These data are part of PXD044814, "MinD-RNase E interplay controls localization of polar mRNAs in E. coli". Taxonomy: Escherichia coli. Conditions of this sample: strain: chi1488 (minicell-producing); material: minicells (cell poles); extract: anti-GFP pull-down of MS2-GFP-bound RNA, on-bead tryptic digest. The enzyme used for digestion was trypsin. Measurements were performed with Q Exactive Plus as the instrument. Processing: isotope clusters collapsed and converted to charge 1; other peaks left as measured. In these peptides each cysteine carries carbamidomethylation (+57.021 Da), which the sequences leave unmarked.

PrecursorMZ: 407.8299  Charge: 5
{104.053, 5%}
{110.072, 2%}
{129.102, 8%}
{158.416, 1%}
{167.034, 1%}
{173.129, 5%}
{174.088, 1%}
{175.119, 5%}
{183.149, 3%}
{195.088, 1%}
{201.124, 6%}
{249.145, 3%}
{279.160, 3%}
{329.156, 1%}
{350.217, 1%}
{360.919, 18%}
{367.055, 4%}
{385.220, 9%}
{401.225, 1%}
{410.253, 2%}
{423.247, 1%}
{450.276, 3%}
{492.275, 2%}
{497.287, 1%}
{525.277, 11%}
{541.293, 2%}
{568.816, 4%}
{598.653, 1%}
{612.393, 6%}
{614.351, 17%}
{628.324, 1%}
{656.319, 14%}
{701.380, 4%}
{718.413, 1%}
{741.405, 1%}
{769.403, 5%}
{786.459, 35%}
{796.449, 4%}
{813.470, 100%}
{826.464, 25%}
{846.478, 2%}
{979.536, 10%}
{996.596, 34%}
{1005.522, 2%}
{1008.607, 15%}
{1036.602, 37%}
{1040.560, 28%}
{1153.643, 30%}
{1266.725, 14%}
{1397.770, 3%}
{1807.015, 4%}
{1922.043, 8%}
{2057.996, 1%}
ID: LDGRPVMIIGHQKGRETK
Match confidence: 99%
Modifications: none
Chemical formula: C87H151N29O25S
Calculated mass: 2034.1157 Da
Cleavages seen: 8 of 17
Order not fixed by the main ion series: G3-V6, Q12-K18
Fragment ions:
mz,ion
846.48,y7
492.28,y8++
1040.56,y9
1153.64,y10
385.22,y10+++
1266.73,y11
1397.77,y12
1807.02,y16
1922.04,y17
769.40,b7
129.10,y1-H2O
568.82,y10-NH3++
201.12,a2
741.41,a7
329.16,internal DGR
410.25,internal GRPV
104.05,imm M
110.07,imm H